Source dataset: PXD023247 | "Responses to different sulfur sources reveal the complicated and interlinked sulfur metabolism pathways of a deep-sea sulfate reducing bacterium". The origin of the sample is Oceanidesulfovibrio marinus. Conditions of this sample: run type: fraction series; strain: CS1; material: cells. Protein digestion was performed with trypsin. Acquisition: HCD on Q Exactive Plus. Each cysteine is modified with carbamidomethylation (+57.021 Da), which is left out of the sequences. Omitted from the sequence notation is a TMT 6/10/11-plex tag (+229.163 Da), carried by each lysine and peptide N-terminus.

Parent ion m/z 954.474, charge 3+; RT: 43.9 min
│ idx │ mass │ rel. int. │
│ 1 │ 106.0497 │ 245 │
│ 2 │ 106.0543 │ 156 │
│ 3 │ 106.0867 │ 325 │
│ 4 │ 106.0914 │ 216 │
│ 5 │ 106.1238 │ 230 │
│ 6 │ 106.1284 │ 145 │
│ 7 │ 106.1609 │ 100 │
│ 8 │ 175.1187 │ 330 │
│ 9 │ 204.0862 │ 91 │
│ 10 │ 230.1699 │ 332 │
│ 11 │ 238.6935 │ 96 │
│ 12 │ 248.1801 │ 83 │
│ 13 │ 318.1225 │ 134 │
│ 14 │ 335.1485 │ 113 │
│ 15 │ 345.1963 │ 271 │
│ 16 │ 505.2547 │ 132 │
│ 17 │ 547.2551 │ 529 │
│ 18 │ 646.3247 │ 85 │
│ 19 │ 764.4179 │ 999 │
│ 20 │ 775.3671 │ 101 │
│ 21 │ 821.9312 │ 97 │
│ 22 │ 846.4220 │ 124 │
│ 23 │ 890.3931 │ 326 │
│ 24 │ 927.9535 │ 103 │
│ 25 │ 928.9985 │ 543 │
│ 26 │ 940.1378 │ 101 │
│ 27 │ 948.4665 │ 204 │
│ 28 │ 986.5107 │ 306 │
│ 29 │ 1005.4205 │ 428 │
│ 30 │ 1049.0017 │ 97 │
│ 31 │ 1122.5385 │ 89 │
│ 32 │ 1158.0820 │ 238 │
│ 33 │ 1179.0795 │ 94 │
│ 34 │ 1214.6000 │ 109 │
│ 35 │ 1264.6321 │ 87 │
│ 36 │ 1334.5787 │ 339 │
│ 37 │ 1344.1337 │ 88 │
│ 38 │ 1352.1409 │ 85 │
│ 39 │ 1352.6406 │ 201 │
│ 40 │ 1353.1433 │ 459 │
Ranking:
* DSDVEDDTIDKYNQFLAVCR (confidence 99%)
Elemental formula: C117[13C]8H195N29[15N]2O43S
Calculated mass: 2860.3955 Da
Explained intensity: 69%
Bonds covered: 16 of 19
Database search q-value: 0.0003
Protein: Bacterioferritin (DQK91_16975, A0A6P1ZEG7)
Precursor neutral mass: 2860.400 Da
Peptide ends: one end was not made by the enzyme
Annotated peaks: 175.1187 (y1) | 230.1699 (whole tag) | 318.1225 (y2-17) | 335.1485 (y2) | 345.1963 (b1) | 505.2547 (y4) | 547.2551 (b3) | 646.3247 (b4) | 764.4179 (y10^2) | 775.3671 (b5) | 821.9312 (y11^2) | 846.4220 (b11^2) | 890.3931 (b6) | 927.9535 (b12^2) | 928.9985 (y13^2) | 948.4665 (parent-18^3) | 986.5107 (y14^2) | 1005.4205 (b7) | 1049.0017 (b14^2) | 1122.5385 (b15^2) | 1158.0820 (y17^2) | 1179.0795 (b16^2) | 1214.6000 (b17^2) | 1334.5787 (b10)